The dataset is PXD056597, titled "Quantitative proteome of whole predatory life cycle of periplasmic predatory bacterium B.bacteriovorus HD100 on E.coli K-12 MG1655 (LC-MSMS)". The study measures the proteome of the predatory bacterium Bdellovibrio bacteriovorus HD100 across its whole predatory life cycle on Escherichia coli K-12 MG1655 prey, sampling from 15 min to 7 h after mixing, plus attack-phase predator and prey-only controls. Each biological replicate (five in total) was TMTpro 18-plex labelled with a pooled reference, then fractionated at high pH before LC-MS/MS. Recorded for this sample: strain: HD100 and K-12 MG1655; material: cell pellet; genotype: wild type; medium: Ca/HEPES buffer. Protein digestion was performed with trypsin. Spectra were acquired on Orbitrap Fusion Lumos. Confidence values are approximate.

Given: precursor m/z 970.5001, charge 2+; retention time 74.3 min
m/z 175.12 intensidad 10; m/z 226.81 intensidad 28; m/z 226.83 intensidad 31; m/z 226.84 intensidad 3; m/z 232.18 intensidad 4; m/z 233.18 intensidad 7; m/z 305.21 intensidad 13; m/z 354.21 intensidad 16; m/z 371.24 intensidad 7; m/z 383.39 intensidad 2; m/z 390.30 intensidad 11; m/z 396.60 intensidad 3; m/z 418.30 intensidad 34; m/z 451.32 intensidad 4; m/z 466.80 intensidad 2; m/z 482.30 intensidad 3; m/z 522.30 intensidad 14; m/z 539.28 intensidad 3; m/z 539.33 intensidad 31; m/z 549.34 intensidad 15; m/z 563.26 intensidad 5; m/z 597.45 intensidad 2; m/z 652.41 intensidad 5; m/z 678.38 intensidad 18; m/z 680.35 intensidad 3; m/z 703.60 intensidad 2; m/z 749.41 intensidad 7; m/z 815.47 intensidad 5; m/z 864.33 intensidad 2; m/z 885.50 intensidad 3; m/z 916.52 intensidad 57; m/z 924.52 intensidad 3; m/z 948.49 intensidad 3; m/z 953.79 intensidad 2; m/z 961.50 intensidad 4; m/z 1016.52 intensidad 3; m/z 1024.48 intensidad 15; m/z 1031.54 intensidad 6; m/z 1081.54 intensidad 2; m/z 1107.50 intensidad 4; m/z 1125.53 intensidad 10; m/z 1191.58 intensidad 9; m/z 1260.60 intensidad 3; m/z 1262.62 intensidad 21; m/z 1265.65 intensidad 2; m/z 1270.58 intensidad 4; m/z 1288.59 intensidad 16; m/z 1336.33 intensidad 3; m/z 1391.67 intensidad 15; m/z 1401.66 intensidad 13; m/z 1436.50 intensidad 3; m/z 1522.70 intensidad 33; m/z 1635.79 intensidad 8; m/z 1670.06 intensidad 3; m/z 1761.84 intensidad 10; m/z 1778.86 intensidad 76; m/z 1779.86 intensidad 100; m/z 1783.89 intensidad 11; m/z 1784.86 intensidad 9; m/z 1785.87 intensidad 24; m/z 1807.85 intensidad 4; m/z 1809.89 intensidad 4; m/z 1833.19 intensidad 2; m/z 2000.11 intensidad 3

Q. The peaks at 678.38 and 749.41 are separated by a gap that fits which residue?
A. Gap: 71.03 | Match: alanine (A) | Residue mass: 71.04

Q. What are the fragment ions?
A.
  175.12 y1 +R
  371.24 y3 +PV
  539.33 y5 +PA
  652.41 y6 +I
  815.47 y7 +Y
  916.52 y8 +T
  1031.54 y9 +D
  1191.58 y10 +C[+57.0215]
  1262.62 y11 +A
  1391.67 y12 +E
  1522.70 y13 +M
  418.30 b1 +[+304.2071]-L
  549.34 b2 +M
  678.38 b3 +E
  749.41 b4 +A
  1024.48 b6 +C[+57.0215]D
  1125.53 b7 +T
  1288.59 b8 +Y
  1401.66 b9 +I
  354.21 y3-NH3
  522.30 y5-NH3
  1107.50 b7-H2O
  1270.58 b8-H2O
  390.30 a1
  961.50 parent-H2O(2+)
  305.21 tag ion

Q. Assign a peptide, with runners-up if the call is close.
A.
* [+304.2071]-LMEAC[+57.0215]DTYIPAPVR	99%